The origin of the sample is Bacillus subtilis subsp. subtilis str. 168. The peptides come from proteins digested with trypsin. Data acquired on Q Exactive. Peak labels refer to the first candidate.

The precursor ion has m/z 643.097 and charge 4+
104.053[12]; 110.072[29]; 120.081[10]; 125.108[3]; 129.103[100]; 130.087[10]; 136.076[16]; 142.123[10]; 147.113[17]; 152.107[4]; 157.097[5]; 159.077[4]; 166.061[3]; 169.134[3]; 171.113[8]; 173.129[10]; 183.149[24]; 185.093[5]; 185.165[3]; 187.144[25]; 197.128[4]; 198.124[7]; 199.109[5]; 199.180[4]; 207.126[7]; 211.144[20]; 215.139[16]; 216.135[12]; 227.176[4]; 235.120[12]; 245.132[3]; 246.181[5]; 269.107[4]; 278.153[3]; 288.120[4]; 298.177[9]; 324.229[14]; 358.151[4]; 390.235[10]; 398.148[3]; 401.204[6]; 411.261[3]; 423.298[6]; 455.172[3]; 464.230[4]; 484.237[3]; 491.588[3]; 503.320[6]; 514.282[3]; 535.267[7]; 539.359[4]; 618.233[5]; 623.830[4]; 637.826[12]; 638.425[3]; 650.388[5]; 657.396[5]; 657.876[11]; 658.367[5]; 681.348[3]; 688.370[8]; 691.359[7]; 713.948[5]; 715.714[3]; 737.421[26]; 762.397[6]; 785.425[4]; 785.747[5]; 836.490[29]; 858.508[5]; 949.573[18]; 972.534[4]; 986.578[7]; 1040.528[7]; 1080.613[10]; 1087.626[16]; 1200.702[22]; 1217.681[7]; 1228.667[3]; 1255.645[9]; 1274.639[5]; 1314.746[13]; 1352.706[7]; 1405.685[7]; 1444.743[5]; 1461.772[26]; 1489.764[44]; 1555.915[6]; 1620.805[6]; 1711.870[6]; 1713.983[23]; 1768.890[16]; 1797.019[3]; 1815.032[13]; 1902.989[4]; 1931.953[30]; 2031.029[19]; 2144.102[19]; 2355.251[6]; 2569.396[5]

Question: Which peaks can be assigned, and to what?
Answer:
- 147.11: y1
- 246.18: y2
- 390.24: y4
- 503.32: y5
- 650.39: y6
- 737.42: y7
- 836.49: y8
- 949.57: y9
- 1080.61: y10
- 1217.68: y11
- 1711.87: y15
- 1768.89: y16
- 1931.95: y17
- 2031.03: y18
- 2144.10: y19
- 785.43: y21^3+
- 216.14: b2
- 157.10: b3^2+
- 539.36: b5
- 638.43: b6
- 858.51: b8
- 1255.65: b11
- 1352.71: b12
- 1489.76: b13
- 1620.81: b14
- 129.10: y1-18
- 130.09: y1-17
- 198.12: b2-18
- 199.11: b2-17
- 1461.77: a13
- 171.11: int(LG)
- 183.15: int(PI-28)
- 185.09: int(SP)
- 199.18: int(IL-28)
- 207.13: int(PH-28)
- 211.14: int(PI)
- 227.18: int(IL)
- 235.12: int(PH)
- 245.13: int(MI)
- 269.11: int(HM)
- 298.18: int(SPI)
- 324.23: int(PIL)
- 358.15: int(YGH)
- 398.15: int(HME)
- 411.26: int(SPIL)
- 423.30: int(PILV)
- 455.17: int(GHME)
- 104.05: imm. M
- 110.07: imm. H
- 120.08: imm. F
- 136.08: imm. Y

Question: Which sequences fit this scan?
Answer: KSPILVYGHMEPHMIVSFLGSVK
How sure: almost certain

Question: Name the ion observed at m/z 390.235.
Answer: The peak at m/z 390.235 is the ion y4, which here means the last 4 residues (GSVK), charge 1+.